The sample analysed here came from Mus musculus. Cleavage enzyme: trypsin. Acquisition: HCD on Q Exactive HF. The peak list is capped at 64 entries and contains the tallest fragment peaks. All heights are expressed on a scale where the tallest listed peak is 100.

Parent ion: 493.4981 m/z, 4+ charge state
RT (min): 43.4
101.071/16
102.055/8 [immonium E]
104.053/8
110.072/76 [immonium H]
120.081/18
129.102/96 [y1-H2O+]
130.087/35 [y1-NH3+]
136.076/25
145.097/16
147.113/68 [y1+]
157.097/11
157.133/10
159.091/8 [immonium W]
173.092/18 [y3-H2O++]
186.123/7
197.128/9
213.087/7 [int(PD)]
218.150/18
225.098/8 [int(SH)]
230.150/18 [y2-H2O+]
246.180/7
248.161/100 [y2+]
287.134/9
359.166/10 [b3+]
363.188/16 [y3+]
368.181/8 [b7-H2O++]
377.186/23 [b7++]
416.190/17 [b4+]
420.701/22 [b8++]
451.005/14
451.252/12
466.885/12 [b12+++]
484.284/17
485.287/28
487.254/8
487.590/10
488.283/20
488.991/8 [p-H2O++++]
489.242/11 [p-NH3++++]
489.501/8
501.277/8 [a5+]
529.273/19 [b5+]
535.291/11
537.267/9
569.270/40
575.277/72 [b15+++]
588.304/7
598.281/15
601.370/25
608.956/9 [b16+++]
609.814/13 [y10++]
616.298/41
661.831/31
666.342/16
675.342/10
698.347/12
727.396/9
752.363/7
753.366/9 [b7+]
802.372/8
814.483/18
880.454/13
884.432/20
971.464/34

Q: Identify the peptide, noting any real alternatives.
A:
1. RSN(+0.98)GLSHSWSERIPDTK, fairly confident

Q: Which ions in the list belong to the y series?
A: y1, y2, y3 and y10.

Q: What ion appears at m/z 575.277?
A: mz=575.277; ion=b15+++; description=the first 15 residues (RSNGLSHSWSERIPD), charge 3+

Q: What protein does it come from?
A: Disintegrin and metalloproteinase domain-containing protein 22 (Adam22, Q9R1V6), residues 801 to 817.

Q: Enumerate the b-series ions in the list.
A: b3, b4, b5, b7, b8, b12, b15 and b16.